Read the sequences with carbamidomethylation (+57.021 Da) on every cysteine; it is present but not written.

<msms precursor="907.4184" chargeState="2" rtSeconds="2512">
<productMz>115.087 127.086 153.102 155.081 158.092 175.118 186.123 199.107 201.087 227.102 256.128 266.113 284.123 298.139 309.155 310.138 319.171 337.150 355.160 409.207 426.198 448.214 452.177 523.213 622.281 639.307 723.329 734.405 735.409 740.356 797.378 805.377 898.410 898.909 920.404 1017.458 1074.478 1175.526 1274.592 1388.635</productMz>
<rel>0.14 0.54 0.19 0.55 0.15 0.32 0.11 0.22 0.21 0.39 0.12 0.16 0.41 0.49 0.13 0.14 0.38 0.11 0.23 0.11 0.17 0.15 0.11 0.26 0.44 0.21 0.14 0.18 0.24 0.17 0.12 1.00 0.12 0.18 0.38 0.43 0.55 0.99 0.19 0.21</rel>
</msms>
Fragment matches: 127.086: a2+, 155.081: b2+, 158.092: y1-NH3+, 175.118: y1+, 199.107: internal PE-CO, 201.087: internal EA, 227.102: internal PE, 256.128: a3+, 266.113: b3-H2O+, 284.123: b3+, 298.139: internal PEA, 319.171: y3+, 337.150: b4-H2O+, 355.160: b4+, 426.198: b5+, 448.214: y4+, 523.213: b6-NH3+, 622.281: b7-NH3+, 639.307: b7+, 723.329: b8-NH3+, 740.356: b8+, 797.378: b9+, 805.377: y8+, 898.410: precursor-H2O++, 898.909: precursor-NH3++, 920.404: y9+, 1017.458: y10+, 1074.478: y11+, 1175.526: y12+, 1274.592: y13+, 1388.635: y14+
Possible sequences: {"GPEAANVTGPN(deam)GSNVEGSR": "high, 98%"}
Mods: deamidation on N11
Monoisotopic mass: 1812.8238 Da
Precursor neutral mass: 1812.822 Da
Order not shown by the fragments: G1-P2, G12-V15, G17-S18

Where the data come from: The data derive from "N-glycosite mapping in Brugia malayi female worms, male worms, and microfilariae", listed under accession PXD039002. The sample originates from Brugia malayi. Conditions of this sample: material: microfilariae; time: microfilariae; treatment: PNGase F deglycosylation in 18O water; extract: total tryptic peptides (no enrichment). Digestion: trypsin. The spectra come from Q Exactive, and fragmentation was by HCD.